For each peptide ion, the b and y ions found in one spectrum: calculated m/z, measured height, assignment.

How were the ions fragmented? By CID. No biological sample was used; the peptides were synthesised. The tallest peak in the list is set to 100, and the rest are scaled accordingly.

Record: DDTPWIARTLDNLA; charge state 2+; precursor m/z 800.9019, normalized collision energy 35
429.16 4 b4
432.21 2 y4
437.24 2 y8^2
528.76 4 b9^2
545.29 4 y5
615.24 4 b5
635.35 35 y11^2
642.81 25 b11^2
646.34 2 y6
685.88 12 y12^2
699.84 35 b12^2
728.33 14 b6
743.39 4 y13^2
756.38 100 b13^2
873.48 14 y8
955.46 6 b8
986.56 6 y9
1056.51 4 b9
1169.59 18 b10
1269.69 4 y11
1284.62 6 b11
1398.66 6 b12

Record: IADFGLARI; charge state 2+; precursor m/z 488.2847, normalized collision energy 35
185.13 25 b2
288.20 13 y2
300.16 27 b3
338.71 3 y6^2
359.24 36 y3
396.22 3 y7^2
422.74 100 b8^2
431.74 5 y8^2
447.22 23 b4
472.32 17 y4
504.25 10 b5
529.35 74 y5
617.33 18 b6
676.41 33 y6
688.37 7 b7
791.44 91 y7
844.47 13 b8
862.48 14 y8

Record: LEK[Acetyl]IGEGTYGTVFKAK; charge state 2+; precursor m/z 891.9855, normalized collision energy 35
346.24 5 y3
413.24 60 b3
493.31 15 y4
526.32 10 b4
545.77 2 b10^2
583.34 3 b5
592.38 6 y5
600.82 1 y11^2
629.33 4 y12^2
685.87 3 y13^2
693.43 4 y6
712.39 9 b6
719.37 1 b13^2
750.45 20 y7
769.41 3 b7
770.92 84 y14^2
818.93 5 b15^2
835.44 12 y15^2
870.46 8 b8
913.51 14 y8
1014.56 9 y9
1033.52 3 b9
1071.58 56 y10
1090.54 2 b10
1191.59 2 b11
1200.63 16 y11
1257.65 100 y12
1290.66 4 b12
1370.73 36 y13
1437.73 3 b13
1540.84 2 y14
1565.82 3 b14
1636.86 4 b15

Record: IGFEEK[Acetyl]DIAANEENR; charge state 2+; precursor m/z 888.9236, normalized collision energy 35
289.16 5 y2
318.18 5 b3
402.19 2 y7^2
418.20 13 y3
431.20 2 b7^2
447.22 5 b4
487.75 3 b8^2
516.24 7 y9^2
547.25 26 y4
576.27 10 b5
601.29 4 y10^2
615.80 5 b11^2
661.29 51 y5
665.82 2 y11^2
730.34 9 y12^2
732.33 67 y6
744.85 3 b13^2
746.37 21 b6
801.87 5 b14^2
803.36 100 y7
803.87 62 y13^2
832.38 7 y14^2
861.40 78 b7
916.45 23 y8
974.48 50 b8
1031.48 48 y9
1045.52 40 b9
1116.56 21 b10
1201.58 20 y10
1230.60 7 b11
1330.62 10 y11
1359.64 6 b12
1459.67 2 y12
1488.69 4 b13
1602.73 2 b14

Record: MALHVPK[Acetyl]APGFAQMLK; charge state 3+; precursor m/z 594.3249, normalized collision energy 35
260.20 1 y2
391.24 1 y3
397.72 1 y7^2
410.23 10 b7^2
445.75 21 b8^2
446.24 100 y8^2
481.76 5 y9^2
494.28 3 b9^2
519.30 3 y4
522.79 4 b10^2
552.30 4 b5
566.81 7 y10^2
615.34 4 y11^2
631.84 2 b12^2
695.87 1 b13^2
737.40 5 y6
761.39 3 b14^2
789.94 5 y14^2
794.42 4 y7
817.93 10 b15^2
819.45 4 b7
825.46 6 y15^2
890.49 32 b8
891.48 46 y8
962.51 3 y9

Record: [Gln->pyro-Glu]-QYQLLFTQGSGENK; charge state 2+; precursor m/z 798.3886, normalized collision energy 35
261.16 7 y2
275.10 3 b2
360.17 2 y7^2
390.20 6 y3
403.16 41 b3
447.22 20 y4
484.23 6 y9^2
516.25 74 b4
534.25 13 y5
540.77 4 y10^2
591.27 45 y6
597.31 2 y11^2
629.33 100 b5
661.34 8 y12^2
719.33 23 y7
742.87 5 y13^2
776.40 99 b6
820.38 80 y8
877.45 26 b7
967.45 89 y9
1005.50 10 b8
1062.53 19 b9
1080.53 25 y10
1149.56 16 b10
1193.62 6 y11
1206.58 2 b11
1335.62 12 b12
1449.66 5 b13

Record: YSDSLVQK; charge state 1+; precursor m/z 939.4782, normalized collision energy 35
275.17 9 y2
366.13 9 b3
374.24 40 y3
453.16 7 b4
487.32 13 y4
566.25 35 b5
574.36 100 y5
665.31 52 b6
689.38 28 y6
776.41 13 y7
793.37 32 b7

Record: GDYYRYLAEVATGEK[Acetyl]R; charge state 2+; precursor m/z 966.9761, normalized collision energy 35
345.22 10 y2
466.25 1 y8^2
531.29 2 y4
615.79 2 b10^2
632.34 3 y5
655.28 4 b5
703.37 6 y6
717.89 1 y12^2
799.42 3 y13^2
802.44 18 y7
818.35 2 b6
880.95 100 y14^2
931.48 10 y8
938.47 3 y15^2
1002.52 11 y9
1115.61 6 y10
1131.51 11 b9
1230.58 5 b10
1278.67 13 y11
1301.62 4 b11
1402.66 2 b12
1459.69 1 b13
1588.73 13 b14
1758.83 3 b15

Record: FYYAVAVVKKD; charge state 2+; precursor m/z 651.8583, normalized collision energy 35
262.14 20 y2
311.14 59 b2
330.21 5 y6^2
379.74 7 y7^2
390.23 27 y3
415.26 5 y8^2
474.20 37 b3
489.30 27 y4
496.79 78 y9^2
521.29 29 b9^2
545.24 46 b4
578.32 27 y10^2
585.34 100 b10^2
588.37 56 y5
644.31 15 b5
659.41 44 y6
715.34 41 b6
758.48 56 y7
814.41 56 b7
829.51 56 y8
913.48 29 b8
992.58 83 y9
1041.58 20 b9
1155.64 5 y10
1169.67 5 b10